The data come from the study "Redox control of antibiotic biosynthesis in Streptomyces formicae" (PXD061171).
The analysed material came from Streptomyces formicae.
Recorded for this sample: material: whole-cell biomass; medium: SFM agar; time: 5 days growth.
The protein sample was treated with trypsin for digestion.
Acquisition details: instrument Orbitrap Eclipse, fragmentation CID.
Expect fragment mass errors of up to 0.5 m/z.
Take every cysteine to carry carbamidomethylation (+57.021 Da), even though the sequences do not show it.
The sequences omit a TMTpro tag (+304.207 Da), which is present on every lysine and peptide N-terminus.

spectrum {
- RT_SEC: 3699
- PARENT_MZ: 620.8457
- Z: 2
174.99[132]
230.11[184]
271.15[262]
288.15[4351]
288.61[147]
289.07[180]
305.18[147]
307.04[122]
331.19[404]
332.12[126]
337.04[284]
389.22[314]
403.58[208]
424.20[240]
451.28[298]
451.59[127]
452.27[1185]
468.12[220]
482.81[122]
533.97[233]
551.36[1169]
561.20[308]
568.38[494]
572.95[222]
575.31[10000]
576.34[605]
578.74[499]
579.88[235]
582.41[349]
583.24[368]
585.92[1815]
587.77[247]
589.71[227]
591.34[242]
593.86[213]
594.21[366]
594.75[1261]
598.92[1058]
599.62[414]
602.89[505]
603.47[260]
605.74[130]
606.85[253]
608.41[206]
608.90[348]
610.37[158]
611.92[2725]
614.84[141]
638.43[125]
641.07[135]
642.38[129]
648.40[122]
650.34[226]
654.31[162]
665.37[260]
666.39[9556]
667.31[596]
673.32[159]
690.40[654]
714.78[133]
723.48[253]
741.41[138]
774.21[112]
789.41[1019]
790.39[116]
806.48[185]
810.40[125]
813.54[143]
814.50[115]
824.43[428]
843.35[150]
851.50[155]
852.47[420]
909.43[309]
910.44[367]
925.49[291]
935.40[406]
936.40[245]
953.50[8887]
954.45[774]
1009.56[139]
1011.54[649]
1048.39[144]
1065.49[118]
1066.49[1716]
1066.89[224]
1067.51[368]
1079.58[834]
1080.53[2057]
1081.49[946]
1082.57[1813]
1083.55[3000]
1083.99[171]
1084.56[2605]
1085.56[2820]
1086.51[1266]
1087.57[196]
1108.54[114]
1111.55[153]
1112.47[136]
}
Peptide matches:
* FVDGTEIR	99%
Modified residues: only the fixed ones
Calculated mass: 1239.6784 Da
Precursor error: -1.2 ppm
Bond coverage: 7 of 7
Measured neutral mass: 1239.677 Da
Stretches of unproven order: none
Labelled peaks: 271.15: y2-NH3, 288.15: y2, 424.20: a1, 452.27: b1, 551.36: b2, 575.31: y5, 576.34: y5 iso1, 611.92: p-H2O²⁺, 666.39: b3, 667.31: b3 iso1, 690.40: y6, 723.48: b4, 789.41: y7, 790.39: y7 iso1, 824.43: b5, 925.49: a6, 935.40: b6-H2O, 936.40: b6-H2O iso1, 953.50: b6, 954.45: b6 iso1, 1066.49: b7